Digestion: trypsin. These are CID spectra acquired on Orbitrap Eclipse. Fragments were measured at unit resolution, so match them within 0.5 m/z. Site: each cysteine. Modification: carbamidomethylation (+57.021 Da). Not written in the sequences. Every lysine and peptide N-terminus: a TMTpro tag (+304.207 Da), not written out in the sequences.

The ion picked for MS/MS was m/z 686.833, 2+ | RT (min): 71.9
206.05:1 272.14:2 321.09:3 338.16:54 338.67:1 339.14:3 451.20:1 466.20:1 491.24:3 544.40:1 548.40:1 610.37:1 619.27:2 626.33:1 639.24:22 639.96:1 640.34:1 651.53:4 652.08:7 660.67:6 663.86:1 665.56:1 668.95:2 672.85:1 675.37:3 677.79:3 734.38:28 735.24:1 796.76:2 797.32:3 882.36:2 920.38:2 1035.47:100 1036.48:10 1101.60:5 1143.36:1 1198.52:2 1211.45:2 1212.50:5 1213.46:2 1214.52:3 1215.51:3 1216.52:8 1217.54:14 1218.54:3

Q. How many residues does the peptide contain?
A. Number of residues: 7.

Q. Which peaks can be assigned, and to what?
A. 338.16 y2+, 639.24 y4+, 882.36 y6+, 491.24 b1+, 734.38 b3+, 1035.47 b5+, 1198.52 b6+, 321.09 y2-NH3+, 677.79 precursor-H2O++, 735.24 b3+ M+1, 1036.48 b5+ M+1

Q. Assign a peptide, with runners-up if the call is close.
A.
1) WQDWDYR [99%]

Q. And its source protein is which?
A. phospholipase D (KY5_2714c, A0A291Q7Y8), residues 231 to 237.

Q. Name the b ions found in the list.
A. b1, b3, b5 and b6.

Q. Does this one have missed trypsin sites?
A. None present.

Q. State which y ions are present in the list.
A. y2, y4 and y6.